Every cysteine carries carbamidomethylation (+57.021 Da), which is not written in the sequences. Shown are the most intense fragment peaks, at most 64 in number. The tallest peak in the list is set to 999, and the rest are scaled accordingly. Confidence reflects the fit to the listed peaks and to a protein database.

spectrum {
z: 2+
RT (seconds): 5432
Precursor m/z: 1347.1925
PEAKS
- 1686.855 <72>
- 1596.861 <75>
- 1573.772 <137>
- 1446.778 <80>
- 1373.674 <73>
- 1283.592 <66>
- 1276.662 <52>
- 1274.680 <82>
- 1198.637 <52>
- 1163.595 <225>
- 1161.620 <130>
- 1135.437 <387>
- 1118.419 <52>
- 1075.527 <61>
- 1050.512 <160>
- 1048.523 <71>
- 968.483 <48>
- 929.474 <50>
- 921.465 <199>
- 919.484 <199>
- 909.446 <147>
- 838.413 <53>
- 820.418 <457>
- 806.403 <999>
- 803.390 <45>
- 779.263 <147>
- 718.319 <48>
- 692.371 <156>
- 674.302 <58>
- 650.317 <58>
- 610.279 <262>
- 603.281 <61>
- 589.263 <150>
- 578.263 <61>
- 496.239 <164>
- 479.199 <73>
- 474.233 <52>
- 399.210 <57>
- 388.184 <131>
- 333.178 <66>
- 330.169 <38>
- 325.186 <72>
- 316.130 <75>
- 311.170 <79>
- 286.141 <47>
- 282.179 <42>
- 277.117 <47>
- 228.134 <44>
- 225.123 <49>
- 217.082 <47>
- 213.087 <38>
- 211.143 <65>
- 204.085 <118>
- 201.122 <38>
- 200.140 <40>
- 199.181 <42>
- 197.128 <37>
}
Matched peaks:
- 333.178: y3+ +DAK
- 496.239: y4+ +Y
- 610.279: y5+ +N
- 806.403: y7+ +PV
- 919.484: y8+ +I
- 1048.523: y9+ +E
- 1161.620: y10+ +L
- 1274.680: y11+ +L
- 217.082: b2+ +SE
- 330.169: b3+ +I
- 1075.527: b10+
- 200.140: y2-H2O+
- 201.122: y2-NH3+
- 311.170: internal PVN
- 474.233: internal PVNY
- 589.263: internal PVNYD
Assignment: SEISGNFLNLCLALLEIPVNYDAK [strong, 90%]
PTMs: only the fixed ones
Formula: C121H193N29O38S
Theoretical neutral mass: 2692.3782 Da
Explained intensity: 39%
Cleavages seen: 11 of 23

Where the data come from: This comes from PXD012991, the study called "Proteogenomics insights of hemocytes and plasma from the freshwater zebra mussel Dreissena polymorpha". Sample: Dreissena polymorpha. The proteins underwent trypsin digestion. Recorded on Q Exactive.